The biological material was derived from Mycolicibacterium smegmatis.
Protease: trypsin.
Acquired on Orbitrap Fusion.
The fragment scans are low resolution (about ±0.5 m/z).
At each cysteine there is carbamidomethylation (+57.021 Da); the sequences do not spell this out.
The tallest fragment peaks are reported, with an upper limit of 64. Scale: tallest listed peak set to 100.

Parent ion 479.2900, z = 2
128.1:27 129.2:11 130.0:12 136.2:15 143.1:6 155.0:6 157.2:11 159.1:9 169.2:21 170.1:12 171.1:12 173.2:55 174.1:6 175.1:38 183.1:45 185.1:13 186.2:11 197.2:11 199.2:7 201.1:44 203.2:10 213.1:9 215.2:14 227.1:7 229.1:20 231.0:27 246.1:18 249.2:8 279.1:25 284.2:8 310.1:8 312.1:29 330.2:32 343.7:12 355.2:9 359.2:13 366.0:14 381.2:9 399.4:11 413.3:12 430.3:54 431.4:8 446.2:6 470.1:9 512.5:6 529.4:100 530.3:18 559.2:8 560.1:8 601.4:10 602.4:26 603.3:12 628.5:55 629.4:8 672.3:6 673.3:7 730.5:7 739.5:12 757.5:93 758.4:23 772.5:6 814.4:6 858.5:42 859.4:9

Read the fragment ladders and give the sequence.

Charge 2+ and m/z 479.2900 put the neutral mass of the precursor at 956.565 Da.

Start at 19.018 (water plus a proton) and follow the y series from the C-terminus:
y1 175.1: +156.1 = R
y2 246.1: +71.0 = A
y3 359.2: +113.1 = L/I
y4 430.3: +71.1 = A
y5 529.4: +99.1 = V
y6 628.5: +99.1 = V
y7 757.5: +129.0 = E
y8 858.5: +101.0 = T
From: last y ion; to: whole peptide (MH+); difference: 99.1 = V

Beginning at a proton (1.007), read the b ions from the N-terminus:
b2 201.1: +200.1 = possibly A + E, or L/I + S, or T + V (order not shown)
b3 330.2: +129.1 = E

The match is VTEVVALAR (calculated mass 956.565 Da). These steps cannot tell L from I.

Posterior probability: 99%
Ion assignments: 529.4 y5, 757.5 y7, 173.2 a2, 628.5 y6, 430.3 y4, 183.1 b2-H2O, 201.1 b2, 858.5 y8, 175.1 y1, 330.2 b3, 312.1 b3-H2O, 758.4 y7 isotope, 229.1 y2-NH3, 530.3 y5 isotope, 246.1 y2, 359.2 y3, 739.5 y7-H2O, 413.3 y4-NH3, 157.2 y1-H2O, 859.4 y8 isotope, 431.4 y4 isotope, 629.4 y6 isotope, 512.5 y5-NH3